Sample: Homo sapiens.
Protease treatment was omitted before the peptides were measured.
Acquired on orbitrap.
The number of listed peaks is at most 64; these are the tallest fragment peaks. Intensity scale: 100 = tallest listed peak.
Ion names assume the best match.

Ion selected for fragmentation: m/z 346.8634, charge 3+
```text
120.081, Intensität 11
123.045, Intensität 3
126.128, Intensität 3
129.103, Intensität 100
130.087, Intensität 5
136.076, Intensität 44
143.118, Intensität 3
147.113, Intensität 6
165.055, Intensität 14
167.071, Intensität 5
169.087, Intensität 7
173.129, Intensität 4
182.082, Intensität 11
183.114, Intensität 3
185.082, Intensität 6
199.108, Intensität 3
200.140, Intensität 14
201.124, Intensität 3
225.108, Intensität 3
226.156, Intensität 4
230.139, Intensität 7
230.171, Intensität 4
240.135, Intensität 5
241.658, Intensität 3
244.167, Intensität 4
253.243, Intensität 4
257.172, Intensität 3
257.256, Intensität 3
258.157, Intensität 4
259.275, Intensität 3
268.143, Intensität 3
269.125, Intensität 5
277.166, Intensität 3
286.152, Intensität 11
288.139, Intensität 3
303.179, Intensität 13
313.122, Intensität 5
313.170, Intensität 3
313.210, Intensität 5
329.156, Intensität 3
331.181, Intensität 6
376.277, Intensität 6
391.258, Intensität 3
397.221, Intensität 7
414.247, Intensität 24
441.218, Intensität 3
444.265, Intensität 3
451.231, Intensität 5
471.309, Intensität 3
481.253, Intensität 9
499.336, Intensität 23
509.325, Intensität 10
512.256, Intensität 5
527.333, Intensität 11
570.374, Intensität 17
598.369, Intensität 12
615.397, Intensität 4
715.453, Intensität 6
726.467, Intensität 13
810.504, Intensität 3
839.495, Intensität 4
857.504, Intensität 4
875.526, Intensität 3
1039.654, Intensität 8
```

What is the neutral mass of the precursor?
Using (m/z − 1.00728) × 3, the mass is 1037.568 Da.

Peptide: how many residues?
A total of 8 residues.

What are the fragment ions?
immonium Y at 136.076; y1 at 182.082; a2 at 258.157; b2-18 at 268.143; b2-17 at 269.125; b2 at 286.152; y2 at 313.122; y5(2+) at 313.170; internal AKM at 331.181; b3-17 at 397.221; b3 at 414.247; y3 at 441.218; internal LAKM at 444.265; a4 at 499.336; b4-18 at 509.325; y4 at 512.256; b4 at 527.333; a5 at 570.374; b5 at 598.369; b6 at 726.467; b7-18 at 839.495; b7 at 857.504

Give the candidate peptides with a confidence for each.
REKLAKMY
Chance of being right: 99%
Next best: none close

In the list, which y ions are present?
y1, y2, y3, y4 and y5.